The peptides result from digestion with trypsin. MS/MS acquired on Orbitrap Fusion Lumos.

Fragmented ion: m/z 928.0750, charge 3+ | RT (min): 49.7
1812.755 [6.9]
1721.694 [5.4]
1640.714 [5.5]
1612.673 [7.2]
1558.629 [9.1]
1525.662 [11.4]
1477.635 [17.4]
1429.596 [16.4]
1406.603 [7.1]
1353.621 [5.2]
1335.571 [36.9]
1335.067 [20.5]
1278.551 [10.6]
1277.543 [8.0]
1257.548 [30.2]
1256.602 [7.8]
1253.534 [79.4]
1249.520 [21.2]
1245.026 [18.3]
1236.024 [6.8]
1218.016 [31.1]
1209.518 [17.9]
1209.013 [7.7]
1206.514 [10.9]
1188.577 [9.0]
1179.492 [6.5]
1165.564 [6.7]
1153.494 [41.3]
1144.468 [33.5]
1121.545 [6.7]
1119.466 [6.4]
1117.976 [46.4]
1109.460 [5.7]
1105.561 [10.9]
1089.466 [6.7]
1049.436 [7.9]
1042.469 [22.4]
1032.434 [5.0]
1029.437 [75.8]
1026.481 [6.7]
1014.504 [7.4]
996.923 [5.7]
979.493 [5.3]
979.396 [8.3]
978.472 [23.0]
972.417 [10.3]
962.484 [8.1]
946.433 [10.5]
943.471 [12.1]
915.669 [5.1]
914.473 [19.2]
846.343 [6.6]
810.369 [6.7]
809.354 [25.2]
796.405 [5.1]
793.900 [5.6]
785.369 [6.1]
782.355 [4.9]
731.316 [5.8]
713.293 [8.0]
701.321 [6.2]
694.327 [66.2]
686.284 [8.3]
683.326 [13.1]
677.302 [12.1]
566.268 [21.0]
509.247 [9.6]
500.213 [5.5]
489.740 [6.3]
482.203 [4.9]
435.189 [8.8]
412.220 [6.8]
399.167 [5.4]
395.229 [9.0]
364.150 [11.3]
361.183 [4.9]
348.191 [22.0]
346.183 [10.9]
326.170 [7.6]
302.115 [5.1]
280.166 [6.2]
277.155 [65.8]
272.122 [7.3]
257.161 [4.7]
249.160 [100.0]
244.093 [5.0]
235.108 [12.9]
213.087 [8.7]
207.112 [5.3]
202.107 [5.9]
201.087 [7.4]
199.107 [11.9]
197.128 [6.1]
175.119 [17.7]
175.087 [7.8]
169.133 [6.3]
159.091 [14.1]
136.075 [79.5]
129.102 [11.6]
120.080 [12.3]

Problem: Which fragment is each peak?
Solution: {"y1 +R": 175.12, "y3 +GN": 346.18, "y4 +Y": 509.25, "y5 +G": 566.27, "y6 +Q": 694.33, "y7 +D": 809.35, "y8 +Y": 972.42, "y9 +G": 1029.44, "y10 +D": 1144.47, "y11 +L": 1257.55, "y13 +GD": 1429.60, "y14 +E": 1558.63, "y15 +Y": 1721.69, "y18++ +WNR": 1089.47, "y19++ +G": 1117.98, "y20++ +A": 1153.49, "y21++ +E": 1218.02, "y22++ +A": 1253.53, "y23++ +Y": 1335.07, "b2 +IY": 277.16, "b3 +A": 348.19, "b11": 1353.62, "b13 +GD": 1525.66, "y19-NH3++": 1109.46, "y21-H2O++": 1209.01, "y22-NH3++": 1245.03, "a2": 249.16, "internal AE": 201.09, "internal YA-CO": 207.11, "internal YA": 235.11, "internal DQ": 244.09, "internal AEA": 272.12, "internal YAE": 364.15, "internal YAEA": 435.19, "imm(Y)": 136.08, "imm(W)": 159.09, "y21-H2O++ isotope": 1209.52, "y23++ isotope": 1335.57}

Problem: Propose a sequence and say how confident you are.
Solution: IYAEAGWNRYEGDLDGYDQGYGNR 0.99

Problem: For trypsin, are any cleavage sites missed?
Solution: After R9; 1 in total.

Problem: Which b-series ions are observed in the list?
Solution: b2, b3, b11 and b13.